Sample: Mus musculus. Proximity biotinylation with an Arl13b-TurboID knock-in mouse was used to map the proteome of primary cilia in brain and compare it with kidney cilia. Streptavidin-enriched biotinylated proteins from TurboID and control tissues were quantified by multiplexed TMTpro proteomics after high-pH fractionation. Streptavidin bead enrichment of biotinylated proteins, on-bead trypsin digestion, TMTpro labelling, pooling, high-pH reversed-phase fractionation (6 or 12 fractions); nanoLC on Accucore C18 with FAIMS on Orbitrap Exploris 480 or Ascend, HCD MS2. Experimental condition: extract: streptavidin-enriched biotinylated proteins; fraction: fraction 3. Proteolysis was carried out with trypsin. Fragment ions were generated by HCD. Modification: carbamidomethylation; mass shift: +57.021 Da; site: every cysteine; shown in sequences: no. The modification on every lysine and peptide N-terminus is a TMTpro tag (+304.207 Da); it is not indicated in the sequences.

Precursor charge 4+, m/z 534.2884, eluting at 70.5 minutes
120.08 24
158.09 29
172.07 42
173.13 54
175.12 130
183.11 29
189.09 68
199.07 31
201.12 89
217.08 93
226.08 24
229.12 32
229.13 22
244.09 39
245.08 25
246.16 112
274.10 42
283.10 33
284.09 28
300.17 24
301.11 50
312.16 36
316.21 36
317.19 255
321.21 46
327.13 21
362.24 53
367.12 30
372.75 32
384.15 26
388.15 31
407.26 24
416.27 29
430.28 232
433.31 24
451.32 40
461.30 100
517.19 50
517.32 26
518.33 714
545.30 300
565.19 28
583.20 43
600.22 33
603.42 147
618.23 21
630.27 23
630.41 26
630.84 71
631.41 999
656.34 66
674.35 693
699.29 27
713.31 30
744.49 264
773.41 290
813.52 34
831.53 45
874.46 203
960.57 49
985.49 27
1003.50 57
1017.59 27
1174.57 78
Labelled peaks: y1 +R = 175.12; y2 +A = 246.16; y3 +A = 317.19; y4 +I = 430.28; y5 +D = 545.30; y6 +E = 674.35; y7 +V = 773.41; y8 +T = 874.46; y9 +E = 1003.50; y11 +GN = 1174.57; b1 +G = 362.24; b2 +V = 461.30; b3 +G = 518.33; b4 +I = 631.41; b5 +I = 744.49; b6 +S = 831.53; b7 +E = 960.57; b8 +G = 1017.59; y1-17 = 158.09; y2-17 = 229.13; y3-17 = 300.17; y6-18 = 656.34; y9-18 = 985.49; b6-18 = 813.52; a2 = 433.31; a4 = 603.42; internal-GN = 172.07; internal-IS-28 = 173.13; internal-IS-18 = 183.11; internal-SE-28 = 189.09; internal-SE-18 = 199.07; internal-IS = 201.12; internal-SE = 217.08; internal-NE-18 = 226.08; internal-VE = 229.12; internal-NE = 244.09; internal-ED = 245.08; internal-SEG = 274.10; internal-EGN-18 = 283.10; internal-EGN = 301.11; internal-SEGN = 388.15
Possible sequences:
1. GVGIISEGNETVEDIAAR [99%]
Modified residues: only the fixed ones; Monoisotopic mass: 2133.1238 Da; Bonds covered: 17 of 17; Residues whose order the peaks leave open: none